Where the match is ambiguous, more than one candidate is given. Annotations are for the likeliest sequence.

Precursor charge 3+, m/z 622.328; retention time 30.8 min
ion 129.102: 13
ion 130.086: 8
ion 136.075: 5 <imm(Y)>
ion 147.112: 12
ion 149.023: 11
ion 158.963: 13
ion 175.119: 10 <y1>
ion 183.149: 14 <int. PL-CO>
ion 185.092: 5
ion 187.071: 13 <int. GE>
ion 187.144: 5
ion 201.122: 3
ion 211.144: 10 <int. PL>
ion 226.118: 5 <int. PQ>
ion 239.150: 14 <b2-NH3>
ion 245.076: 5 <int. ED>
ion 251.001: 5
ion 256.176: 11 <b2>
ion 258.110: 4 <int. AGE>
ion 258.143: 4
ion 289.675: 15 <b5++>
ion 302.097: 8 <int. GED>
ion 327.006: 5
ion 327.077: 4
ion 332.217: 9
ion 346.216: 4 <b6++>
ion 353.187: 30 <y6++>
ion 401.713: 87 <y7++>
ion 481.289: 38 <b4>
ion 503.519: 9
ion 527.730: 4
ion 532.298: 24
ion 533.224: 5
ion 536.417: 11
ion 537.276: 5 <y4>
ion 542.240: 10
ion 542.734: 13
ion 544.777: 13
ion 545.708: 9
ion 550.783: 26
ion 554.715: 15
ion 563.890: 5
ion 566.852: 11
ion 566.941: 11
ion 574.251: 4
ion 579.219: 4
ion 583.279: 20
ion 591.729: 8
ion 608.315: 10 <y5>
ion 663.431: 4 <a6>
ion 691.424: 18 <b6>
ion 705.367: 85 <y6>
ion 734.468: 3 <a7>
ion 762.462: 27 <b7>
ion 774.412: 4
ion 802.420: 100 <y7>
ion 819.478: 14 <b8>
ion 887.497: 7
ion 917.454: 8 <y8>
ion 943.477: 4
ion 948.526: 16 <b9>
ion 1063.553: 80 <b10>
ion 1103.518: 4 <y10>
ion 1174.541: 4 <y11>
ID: VRPQPLAGEDPPAYQAR
Match probability: 99%
Competing matches: none
Mods: none
Chemical formula: C82H129N25O25
Calculated mass: 1863.9591 Da
Matched intensity: 68%
Bonds covered: 12 of 16
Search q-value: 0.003
Species: Homo sapiens
Measured neutral mass: 1863.962 Da
Termini: one end was not made by the enzyme
Order not shown by the fragments: V1-R2, P3-Q4, Y14-A16

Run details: In terms of species, the sample is from Homo sapiens. Experimental condition: strain: HEK293T; material: cells; extract: GST-linear TUBE pulldown, in-gel tryptic digest. The enzyme used for digestion was trypsin. The instrument was Q Exactive, and the fragmentation method was HCD.